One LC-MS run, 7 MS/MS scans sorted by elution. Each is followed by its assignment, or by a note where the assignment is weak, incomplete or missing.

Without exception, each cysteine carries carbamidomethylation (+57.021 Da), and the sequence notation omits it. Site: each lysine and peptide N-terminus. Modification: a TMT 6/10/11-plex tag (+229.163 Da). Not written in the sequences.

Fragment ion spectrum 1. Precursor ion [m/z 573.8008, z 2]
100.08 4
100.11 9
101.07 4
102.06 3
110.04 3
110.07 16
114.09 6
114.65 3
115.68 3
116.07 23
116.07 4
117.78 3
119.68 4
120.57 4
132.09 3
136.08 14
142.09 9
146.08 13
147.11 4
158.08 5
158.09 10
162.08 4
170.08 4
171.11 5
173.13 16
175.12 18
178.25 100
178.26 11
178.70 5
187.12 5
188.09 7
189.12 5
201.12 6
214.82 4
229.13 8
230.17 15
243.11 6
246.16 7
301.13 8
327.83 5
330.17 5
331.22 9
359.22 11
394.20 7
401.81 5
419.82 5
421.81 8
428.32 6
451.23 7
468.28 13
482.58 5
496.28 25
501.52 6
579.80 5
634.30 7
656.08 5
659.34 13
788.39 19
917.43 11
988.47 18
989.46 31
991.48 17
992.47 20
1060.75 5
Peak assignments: 101.07 imm(Q) | 102.06 imm(E) | 110.07 imm(H) | 136.08 imm(Y) | 158.09 y1-NH3 | 175.12 y1 | 229.13 y2-NH3 | 230.17 tag ion | 246.16 y2 | 331.22 a1 | 359.22 b1 | 394.20 b4++ | 451.23 b5++ | 468.28 a2 | 496.28 b2 | 634.30 y5-NH3 | 659.34 b3 | 788.39 y6
Leading candidate: EHYQNAR [fair]
Measured neutral mass: 1145.587 Da

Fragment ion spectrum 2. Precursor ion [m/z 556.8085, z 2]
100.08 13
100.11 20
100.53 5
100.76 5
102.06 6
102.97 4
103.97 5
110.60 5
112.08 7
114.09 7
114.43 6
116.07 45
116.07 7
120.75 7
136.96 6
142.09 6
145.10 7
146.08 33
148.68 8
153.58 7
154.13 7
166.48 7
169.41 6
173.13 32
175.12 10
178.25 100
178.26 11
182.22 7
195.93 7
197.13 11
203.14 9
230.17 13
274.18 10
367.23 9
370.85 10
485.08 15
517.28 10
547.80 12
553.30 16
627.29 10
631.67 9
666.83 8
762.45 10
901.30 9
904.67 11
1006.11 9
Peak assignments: -
Leading candidate: unassigned
Measured neutral mass: 1111.602 Da

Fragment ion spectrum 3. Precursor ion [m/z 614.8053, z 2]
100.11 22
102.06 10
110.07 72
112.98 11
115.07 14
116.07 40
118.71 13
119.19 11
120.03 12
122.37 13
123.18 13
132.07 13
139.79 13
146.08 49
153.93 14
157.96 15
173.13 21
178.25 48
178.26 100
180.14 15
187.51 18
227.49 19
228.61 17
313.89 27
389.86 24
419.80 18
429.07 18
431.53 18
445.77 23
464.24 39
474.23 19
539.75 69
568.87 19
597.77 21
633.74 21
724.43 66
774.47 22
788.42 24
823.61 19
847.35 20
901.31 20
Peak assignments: -
Leading candidate: no confident match
Measured neutral mass: 1227.596 Da

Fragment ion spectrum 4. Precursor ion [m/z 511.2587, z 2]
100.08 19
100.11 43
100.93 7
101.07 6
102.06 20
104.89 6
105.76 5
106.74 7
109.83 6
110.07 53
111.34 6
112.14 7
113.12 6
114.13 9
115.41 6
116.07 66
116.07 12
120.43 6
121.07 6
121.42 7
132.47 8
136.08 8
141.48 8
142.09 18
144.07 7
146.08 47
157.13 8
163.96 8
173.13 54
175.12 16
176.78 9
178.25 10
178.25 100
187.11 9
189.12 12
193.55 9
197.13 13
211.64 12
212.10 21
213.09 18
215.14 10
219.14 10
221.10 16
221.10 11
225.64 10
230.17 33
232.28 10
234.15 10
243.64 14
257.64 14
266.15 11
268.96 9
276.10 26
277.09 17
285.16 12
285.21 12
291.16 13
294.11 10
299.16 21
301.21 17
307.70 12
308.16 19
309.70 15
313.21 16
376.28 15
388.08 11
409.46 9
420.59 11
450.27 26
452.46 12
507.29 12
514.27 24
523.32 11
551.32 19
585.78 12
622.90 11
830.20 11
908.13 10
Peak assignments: -
Leading candidate: not identified
Measured neutral mass: 1020.503 Da

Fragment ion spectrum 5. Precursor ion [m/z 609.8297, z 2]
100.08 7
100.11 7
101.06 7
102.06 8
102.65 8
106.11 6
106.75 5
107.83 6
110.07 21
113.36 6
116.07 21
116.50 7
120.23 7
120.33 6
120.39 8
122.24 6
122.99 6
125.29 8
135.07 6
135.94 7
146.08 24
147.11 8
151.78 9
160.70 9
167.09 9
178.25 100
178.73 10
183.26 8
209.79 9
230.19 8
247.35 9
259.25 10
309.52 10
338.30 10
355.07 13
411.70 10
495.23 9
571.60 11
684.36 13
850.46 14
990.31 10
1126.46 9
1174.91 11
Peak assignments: -
Leading candidate: not identified
Measured neutral mass: 1217.645 Da

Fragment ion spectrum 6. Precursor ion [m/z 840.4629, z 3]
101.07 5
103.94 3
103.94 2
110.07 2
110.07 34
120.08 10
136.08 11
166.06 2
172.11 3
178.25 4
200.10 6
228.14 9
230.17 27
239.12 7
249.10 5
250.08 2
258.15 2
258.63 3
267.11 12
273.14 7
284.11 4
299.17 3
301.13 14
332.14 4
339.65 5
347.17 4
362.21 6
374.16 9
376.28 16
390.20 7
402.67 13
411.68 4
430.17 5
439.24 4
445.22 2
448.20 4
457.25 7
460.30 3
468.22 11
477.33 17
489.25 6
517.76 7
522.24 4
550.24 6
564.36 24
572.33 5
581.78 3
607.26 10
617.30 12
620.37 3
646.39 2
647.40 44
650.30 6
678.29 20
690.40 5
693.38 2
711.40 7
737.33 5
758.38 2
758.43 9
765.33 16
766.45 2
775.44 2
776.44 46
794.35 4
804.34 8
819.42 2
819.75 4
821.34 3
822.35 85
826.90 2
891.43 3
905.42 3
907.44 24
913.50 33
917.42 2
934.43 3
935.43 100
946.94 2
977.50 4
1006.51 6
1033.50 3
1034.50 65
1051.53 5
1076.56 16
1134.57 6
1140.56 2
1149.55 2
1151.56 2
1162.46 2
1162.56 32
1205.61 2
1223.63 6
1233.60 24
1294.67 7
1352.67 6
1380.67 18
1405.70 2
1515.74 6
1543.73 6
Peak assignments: -
Leading candidate: unidentified
Measured neutral mass: 2518.367 Da
Part of the spectrum fits: CCGASGLVQAFYHEM(ox)STK [z=3] - 376.28 y1 | 477.33 y2 | 550.24 b2 | 564.36 y3 | 678.29 b4 | 765.33 b5 | 822.35 b6 | 935.43 b7 | 977.50 y6 | 1034.50 b8 | 1140.56 y7 | 1162.56 b9 | 1233.60 b10 | 1380.67 b11 | 1543.73 b12

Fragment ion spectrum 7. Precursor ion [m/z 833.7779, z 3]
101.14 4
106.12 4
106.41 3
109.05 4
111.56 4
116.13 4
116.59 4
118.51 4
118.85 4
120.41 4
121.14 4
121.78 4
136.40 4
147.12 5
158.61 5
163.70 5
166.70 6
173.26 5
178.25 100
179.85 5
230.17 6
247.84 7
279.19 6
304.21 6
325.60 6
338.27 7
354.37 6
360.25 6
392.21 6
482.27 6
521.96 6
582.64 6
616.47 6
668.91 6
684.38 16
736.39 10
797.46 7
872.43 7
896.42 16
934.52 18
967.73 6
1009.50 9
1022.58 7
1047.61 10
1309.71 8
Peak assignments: 230.17 tag ion | 482.27 y4-NH3 | 684.38 y6 | 736.39 b6 | 797.46 y7 | 896.42 b7 | 934.52 y8 | 1009.50 b8 | 1047.61 y9
Leading candidate: TSFGGGCINDTIIHLANPNLR [good]
Mods: only the fixed ones
Formula: C105[13C]4H176N31[15N]O33S
Theoretical neutral mass: 2498.2903 Da
Explained intensity: 26%
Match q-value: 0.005
Organism: Desulfitobacterium hafniense
Measured neutral mass: 2498.312 Da

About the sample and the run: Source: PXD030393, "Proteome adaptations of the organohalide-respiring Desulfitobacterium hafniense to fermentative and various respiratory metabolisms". In terms of species, the sample is from Desulfitobacterium hafniense DCB-2. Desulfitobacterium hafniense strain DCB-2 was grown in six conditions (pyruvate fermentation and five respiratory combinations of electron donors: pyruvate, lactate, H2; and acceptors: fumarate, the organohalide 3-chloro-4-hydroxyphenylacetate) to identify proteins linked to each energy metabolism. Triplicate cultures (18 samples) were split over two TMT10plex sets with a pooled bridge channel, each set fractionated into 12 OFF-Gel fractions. Proteolytic enzyme: trypsin. Measured on Orbitrap Fusion Lumos (HCD).